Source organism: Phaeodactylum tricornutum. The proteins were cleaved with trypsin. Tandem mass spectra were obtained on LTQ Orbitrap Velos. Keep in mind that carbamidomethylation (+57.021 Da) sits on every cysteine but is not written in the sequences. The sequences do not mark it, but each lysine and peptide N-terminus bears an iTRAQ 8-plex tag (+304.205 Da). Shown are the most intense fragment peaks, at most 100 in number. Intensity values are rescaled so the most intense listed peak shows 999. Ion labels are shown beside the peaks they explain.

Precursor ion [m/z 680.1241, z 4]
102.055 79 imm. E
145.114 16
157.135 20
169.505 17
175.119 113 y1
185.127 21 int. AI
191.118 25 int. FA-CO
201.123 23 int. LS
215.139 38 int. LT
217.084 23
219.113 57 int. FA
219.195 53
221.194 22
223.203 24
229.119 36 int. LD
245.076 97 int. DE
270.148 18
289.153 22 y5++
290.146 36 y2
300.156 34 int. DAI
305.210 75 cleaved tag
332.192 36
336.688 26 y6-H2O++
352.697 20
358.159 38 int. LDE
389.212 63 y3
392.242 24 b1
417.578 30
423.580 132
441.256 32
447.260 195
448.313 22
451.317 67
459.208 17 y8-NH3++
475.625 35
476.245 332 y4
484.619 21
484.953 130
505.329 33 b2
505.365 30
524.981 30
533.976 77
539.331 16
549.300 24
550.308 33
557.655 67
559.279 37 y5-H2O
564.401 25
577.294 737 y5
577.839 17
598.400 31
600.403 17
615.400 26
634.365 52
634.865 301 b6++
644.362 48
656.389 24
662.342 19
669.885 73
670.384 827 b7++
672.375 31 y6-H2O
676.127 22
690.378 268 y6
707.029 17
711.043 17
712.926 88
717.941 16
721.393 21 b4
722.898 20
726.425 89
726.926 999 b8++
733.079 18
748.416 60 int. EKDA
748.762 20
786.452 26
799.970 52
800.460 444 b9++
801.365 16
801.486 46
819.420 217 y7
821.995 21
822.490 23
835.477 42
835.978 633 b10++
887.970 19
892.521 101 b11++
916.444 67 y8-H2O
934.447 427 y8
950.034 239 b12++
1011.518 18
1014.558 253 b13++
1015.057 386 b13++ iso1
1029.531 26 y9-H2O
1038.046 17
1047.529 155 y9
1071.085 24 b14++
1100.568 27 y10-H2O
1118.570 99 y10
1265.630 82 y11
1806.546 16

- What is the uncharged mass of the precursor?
  That works out to 2716.467 Da: (m/z − 1.00728) × 4.

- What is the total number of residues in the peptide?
  Length: 19 residues.

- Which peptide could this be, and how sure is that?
  SLSEKDAIFALDELTSVDR
Reliability: 0.99